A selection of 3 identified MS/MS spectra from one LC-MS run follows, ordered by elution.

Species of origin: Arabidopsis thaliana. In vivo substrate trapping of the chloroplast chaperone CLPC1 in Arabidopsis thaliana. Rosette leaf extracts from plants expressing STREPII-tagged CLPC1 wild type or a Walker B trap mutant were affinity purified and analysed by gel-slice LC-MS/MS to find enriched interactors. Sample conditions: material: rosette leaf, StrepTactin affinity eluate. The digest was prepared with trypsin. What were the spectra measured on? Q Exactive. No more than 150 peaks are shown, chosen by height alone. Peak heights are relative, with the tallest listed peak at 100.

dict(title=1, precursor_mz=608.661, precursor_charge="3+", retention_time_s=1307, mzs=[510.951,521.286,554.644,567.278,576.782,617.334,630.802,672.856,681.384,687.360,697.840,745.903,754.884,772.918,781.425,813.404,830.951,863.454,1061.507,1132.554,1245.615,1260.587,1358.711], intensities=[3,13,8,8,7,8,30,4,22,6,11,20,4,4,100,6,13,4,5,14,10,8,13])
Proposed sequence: YVAEKYRSQGPDLLGK
Chance of being right: 90%
Monoisotopic mass: 1822.9577 Da
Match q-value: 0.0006
Taxon: Arabidopsis thaliana
Explained peaks:
y14+++	521.29
y11++	617.33
y12++	681.38
b12++	697.84
y13++	745.90
y14-NH3++	772.92
y14++	781.43
y15++	830.95

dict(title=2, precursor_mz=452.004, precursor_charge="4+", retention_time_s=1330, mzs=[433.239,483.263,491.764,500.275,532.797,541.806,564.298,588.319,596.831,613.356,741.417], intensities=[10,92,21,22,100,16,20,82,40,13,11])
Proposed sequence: KEIELQVTERFKER
Chance of being right: 90%
Monoisotopic mass: 1803.9843 Da
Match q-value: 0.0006
Explained peaks:
y7++	483.26
b4+	500.28
y8++	532.80
y9-NH3++	588.32
y9++	596.83
b5+	613.36
b6+	741.42

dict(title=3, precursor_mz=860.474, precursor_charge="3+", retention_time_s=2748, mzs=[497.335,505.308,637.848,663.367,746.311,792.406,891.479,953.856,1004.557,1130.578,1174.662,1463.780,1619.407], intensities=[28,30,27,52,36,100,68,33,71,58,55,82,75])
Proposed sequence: LKYPSTGTEAILMGILVEGTSTVAK
Chance of being right: 90%
Monoisotopic mass: 2578.3928 Da
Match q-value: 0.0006
Explained peaks:
b12++	637.85
y7+	663.37
y8+	792.41
y9+	891.48
y10+	1004.56
y12+	1174.66